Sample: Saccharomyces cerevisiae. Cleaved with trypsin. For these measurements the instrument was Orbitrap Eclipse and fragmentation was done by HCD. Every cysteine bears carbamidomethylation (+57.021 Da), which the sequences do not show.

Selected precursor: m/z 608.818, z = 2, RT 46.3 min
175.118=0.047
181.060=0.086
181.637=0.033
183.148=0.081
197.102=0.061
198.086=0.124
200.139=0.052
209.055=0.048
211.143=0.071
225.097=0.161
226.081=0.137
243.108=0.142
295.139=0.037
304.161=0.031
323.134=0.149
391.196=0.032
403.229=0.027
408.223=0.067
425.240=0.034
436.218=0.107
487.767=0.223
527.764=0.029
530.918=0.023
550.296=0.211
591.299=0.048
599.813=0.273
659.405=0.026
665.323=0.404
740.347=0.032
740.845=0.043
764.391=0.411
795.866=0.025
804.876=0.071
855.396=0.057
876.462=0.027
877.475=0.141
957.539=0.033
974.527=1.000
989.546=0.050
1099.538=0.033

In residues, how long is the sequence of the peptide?
Length: 10 residues.

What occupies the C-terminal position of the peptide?
Arginine [R].

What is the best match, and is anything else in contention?
QNPLVDFVER [firm, 99%]

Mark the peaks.
175.118 [y1], 304.161 [y2], 403.229 [y3], 550.296 [y4], 665.323 [y5], 764.391 [y6], 877.475 [y7], 974.527 [y8], 487.767 [y8++], 243.108 [b2], 225.097 [b2-H2O], 226.081 [b2-NH3], 323.134 [b3-NH3], 436.218 [b4-NH3], 599.813 [precursor-H2O++], 183.148 [internal PL-CO], 211.143 [internal PL], 425.240 [internal PLVD]

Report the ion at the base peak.
The signal at m/z 974.527 corresponds to y8, namely the last 8 residues (PLVDFVER), charge 1+.

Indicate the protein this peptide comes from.
Cerevisin (PRB1, P09232), residues 264 to 273.